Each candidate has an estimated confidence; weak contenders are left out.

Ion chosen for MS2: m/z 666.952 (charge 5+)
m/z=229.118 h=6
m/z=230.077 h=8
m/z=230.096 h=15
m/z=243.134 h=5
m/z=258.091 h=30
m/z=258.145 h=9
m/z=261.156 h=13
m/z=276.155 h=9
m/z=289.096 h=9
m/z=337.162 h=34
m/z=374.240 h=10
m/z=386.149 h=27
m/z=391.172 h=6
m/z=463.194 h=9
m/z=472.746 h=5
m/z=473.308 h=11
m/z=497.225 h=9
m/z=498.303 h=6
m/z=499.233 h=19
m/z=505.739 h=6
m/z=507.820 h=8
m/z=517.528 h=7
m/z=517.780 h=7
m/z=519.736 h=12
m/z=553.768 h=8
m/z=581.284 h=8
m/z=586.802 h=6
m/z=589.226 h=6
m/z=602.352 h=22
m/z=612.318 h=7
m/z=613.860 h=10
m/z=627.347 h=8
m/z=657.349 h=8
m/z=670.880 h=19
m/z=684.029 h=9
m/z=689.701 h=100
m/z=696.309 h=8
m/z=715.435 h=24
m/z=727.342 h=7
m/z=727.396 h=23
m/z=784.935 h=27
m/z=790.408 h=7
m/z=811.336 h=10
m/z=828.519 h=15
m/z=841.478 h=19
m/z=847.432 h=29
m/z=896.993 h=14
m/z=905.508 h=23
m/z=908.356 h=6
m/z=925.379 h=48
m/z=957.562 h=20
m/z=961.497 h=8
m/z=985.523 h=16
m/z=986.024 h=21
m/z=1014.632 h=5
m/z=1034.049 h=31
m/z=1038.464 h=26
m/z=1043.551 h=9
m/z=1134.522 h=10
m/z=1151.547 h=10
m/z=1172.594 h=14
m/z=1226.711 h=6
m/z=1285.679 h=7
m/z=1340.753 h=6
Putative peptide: AHQPFDDNLLLPC[+57.0215]QIIDNPDKLREIVEK
Match confidence: secure
Chemical formula: C147H236N40O46S; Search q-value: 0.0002; From protein: Fe-S oxidoreductase (COPRO5265_1239, B5Y9U8); Position in protein: 376-403
Annotation:
m/z=229.118 h=6 label=internal ID
m/z=230.077 h=8 label=internal DN
m/z=230.096 h=15 label=internal PC[+57.0215]-CO
m/z=243.134 h=5 label=internal EI
m/z=258.091 h=30 label=internal PC[+57.0215]
m/z=258.145 h=9 label=y2-H2O
m/z=261.156 h=13 label=unassigned
m/z=276.155 h=9 label=y2
m/z=289.096 h=9 label=internal C[+57.0215]Q
m/z=337.162 h=34 label=b3
m/z=374.240 h=10 label=unassigned
m/z=386.149 h=27 label=internal PC[+57.0215]Q
m/z=391.172 h=6 label=unassigned
m/z=463.194 h=9 label=b8 2+
m/z=472.746 h=5 label=unassigned
m/z=473.308 h=11 label=unassigned
m/z=497.225 h=9 label=unassigned
m/z=498.303 h=6 label=unassigned
m/z=499.233 h=19 label=internal LPC[+57.0215]Q
m/z=505.739 h=6 label=unassigned
m/z=507.820 h=8 label=y8 2+
m/z=517.528 h=7 label=unassigned
m/z=517.780 h=7 label=unassigned
m/z=519.736 h=12 label=b9 2+
m/z=553.768 h=8 label=unassigned
m/z=581.284 h=8 label=b5
m/z=586.802 h=6 label=unassigned
m/z=589.226 h=6 label=internal PFDDN
m/z=602.352 h=22 label=unassigned
m/z=612.318 h=7 label=internal PC[+57.0215]QII
m/z=613.860 h=10 label=y10 2+
m/z=627.347 h=8 label=unassigned
m/z=657.349 h=8 label=y16 3+
m/z=670.880 h=19 label=y11 2+
m/z=684.029 h=9 label=unassigned
m/z=689.701 h=100 label=y17 3+
m/z=696.309 h=8 label=b6
m/z=715.435 h=24 label=unassigned
m/z=727.342 h=7 label=internal PC[+57.0215]QIID
m/z=727.396 h=23 label=y18 3+
m/z=784.935 h=27 label=y13 2+
m/z=790.408 h=7 label=unassigned
m/z=811.336 h=10 label=b7
m/z=828.519 h=15 label=unassigned
m/z=841.478 h=19 label=y14 2+
m/z=847.432 h=29 label=unassigned
m/z=896.993 h=14 label=y15-NH3 2+
m/z=905.508 h=23 label=y15 2+
m/z=908.356 h=6 label=b8-NH3
m/z=925.379 h=48 label=b8
m/z=957.562 h=20 label=unassigned
m/z=961.497 h=8 label=unassigned
m/z=985.523 h=16 label=y16 2+
m/z=986.024 h=21 label=y16 2+ iso1
m/z=1014.632 h=5 label=y8
m/z=1034.049 h=31 label=y17 2+
m/z=1038.464 h=26 label=b9
m/z=1043.551 h=9 label=unassigned
m/z=1134.522 h=10 label=b10-NH3
m/z=1151.547 h=10 label=b10
m/z=1172.594 h=14 label=unassigned
m/z=1226.711 h=6 label=y10
m/z=1285.679 h=7 label=unassigned
m/z=1340.753 h=6 label=y11
Another precursor seems to contribute: KVNGVEYGPVELIEVLNK, 3+, precursor 667.38. Ions: y2 261.156, y3 374.240, y4 473.308, b5 498.303, y5 602.352, b6 627.347, y6 715.435, b7 790.408, y7 828.519, b8 847.432, y8 957.562, b10 1043.551, b11 1172.594, b12 1285.679

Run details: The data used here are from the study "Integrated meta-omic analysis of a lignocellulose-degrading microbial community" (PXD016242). Sample details: organism: SEM1b microbial consortium (Ruminiclostridium thermocellum, Coprothermobacter proteolyticus, Methanothermobacter thermautotrophicus and others); material: cells from culture; medium: spruce cellulose medium; time: 23 h. The peptides result from digestion with trypsin. MS instrument: Q Exactive | fragmentation: HCD.